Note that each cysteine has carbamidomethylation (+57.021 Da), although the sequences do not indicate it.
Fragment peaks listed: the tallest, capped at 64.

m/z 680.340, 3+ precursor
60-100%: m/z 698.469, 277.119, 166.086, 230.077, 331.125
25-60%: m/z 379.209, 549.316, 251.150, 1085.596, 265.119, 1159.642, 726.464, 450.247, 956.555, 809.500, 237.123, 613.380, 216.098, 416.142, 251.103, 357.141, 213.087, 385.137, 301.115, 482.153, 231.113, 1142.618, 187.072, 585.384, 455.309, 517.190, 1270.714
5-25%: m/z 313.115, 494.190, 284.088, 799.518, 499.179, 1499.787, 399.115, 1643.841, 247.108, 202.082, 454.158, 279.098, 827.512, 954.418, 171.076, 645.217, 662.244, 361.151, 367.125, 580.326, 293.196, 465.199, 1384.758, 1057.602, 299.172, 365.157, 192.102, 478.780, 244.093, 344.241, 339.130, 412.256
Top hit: RIGKSALTEEGKNN[+0.9840]GSTEF 90% / RIGKSALTEEGKN[+0.9840]NGSTEF 10%
The fragments leave the site open.
Modifications: deamidation on N14 | Chemical formula: C85H139N25O33 | Calculated monoisotopic mass: 2037.9967 Da | Explained intensity: 38% | Backbone bonds with an ion: 12 of 18 | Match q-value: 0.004 | Protein match: Large ribosomal subunit protein uL3 (rpl-3, P50880) | Location: 286-304 | Taxon: Caenorhabditis elegans | Measured neutral mass: 2037.998 Da | Residues whose order the peaks leave open: R1-K4, S5-A6, G15-S16, T17-E18
Peaks accounted for, assuming the first:
166.086,y1
277.119,y2-H2O
455.309,b4
465.199,y4-H2O
478.780,b9^2
585.384,a6
613.380,b6
698.469,a7
726.464,b7
799.518,a8
809.500,b8-H2O
827.512,b8
954.418,y9
956.555,b9
1057.602,a10
1085.596,b10
1142.618,b11
1270.714,b12
1384.758,b13
1499.787,b14
1643.841,b16

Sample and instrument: Sampled organism(s): Caenorhabditis elegans. Enzyme used for proteolysis: chymotrypsin.